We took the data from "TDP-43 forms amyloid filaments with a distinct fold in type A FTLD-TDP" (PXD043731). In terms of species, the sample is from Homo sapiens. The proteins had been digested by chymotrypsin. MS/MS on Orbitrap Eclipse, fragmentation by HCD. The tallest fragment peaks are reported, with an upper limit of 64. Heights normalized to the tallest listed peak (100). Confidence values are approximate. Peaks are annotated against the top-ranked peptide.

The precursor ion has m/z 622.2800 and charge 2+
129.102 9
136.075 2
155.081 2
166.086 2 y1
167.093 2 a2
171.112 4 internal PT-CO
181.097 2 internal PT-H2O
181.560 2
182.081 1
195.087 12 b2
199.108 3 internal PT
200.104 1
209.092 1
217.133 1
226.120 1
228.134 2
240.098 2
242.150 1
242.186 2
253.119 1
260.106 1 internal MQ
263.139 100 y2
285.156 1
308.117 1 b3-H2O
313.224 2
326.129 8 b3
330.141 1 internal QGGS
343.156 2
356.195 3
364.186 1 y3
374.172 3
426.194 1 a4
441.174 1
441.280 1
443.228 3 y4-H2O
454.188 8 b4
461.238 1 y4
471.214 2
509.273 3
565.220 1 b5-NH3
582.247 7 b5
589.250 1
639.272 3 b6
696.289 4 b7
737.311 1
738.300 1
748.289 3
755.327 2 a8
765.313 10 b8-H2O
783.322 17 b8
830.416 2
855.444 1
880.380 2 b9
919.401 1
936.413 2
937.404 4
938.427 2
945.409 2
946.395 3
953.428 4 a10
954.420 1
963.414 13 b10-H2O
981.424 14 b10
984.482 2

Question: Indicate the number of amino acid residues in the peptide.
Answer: Residue count: 12.

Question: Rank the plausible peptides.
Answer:
* GHMQQGGSPTPF 0.99